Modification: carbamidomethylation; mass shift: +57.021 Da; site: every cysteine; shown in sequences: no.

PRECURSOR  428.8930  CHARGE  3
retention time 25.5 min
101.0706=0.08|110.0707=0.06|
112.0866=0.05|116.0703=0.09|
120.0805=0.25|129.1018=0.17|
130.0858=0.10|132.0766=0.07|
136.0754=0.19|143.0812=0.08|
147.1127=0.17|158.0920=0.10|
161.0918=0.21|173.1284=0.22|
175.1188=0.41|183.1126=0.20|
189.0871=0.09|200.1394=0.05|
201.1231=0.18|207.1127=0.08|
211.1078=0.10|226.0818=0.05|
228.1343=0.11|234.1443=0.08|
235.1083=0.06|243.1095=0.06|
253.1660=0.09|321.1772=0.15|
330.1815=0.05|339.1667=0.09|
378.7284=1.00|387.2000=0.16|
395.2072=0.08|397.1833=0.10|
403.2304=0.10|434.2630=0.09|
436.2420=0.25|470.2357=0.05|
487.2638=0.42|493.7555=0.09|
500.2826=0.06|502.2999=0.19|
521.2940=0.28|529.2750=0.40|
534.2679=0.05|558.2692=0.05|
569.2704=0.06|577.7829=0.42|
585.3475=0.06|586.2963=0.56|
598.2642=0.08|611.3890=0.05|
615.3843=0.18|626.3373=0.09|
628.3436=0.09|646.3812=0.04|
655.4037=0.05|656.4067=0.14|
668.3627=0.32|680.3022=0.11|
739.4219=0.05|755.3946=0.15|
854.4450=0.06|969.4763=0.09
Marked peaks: 175.1188 is y1; 487.2638 is y4; 378.7284 is y6++; 436.2420 is y7++; 493.7555 is y8++; 529.2750 is y9++; 586.2963 is y10++; 228.1343 is b2; 158.0920 is y1-NH3; 470.2357 is y4-NH3; 626.3373 is y5-NH3; 739.4219 is y6-NH3; 854.4450 is y7-NH3; 969.4763 is y8-NH3; 577.7829 is y10-NH3++; 211.1078 is b2-NH3; 200.1394 is a2; 101.0706 is imm(Q); 112.0866 is imm(R-NH3)
Rank 1: LNADDLRPSQR
Est. probability: 0.99
Other candidates: n/a
Modified residues: none
Formula: C52H89N19O19
Explained intensity: 45%
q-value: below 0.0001
Taxon: Toxoplasma gondii
Neutral mass: 1283.657 Da
Order taken from the database: L6-R7, P8-Q10
Another precursor seems to contribute: TSFSLSSK, 2+, precursor 428.72. Ions: 147.1127 is y1; 189.0871 is b2; 234.1443 is y2; 321.1772 is y3; 434.2630 is y4; 521.2940 is y5; 668.3627 is y6; 755.3946 is y7

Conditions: This sample is of Toxoplasma gondii ME49 origin. Recorded for this sample: strain: ME49; extract: in-gel tryptic digest. Protease used: trypsin. Recorded on Orbitrap Eclipse.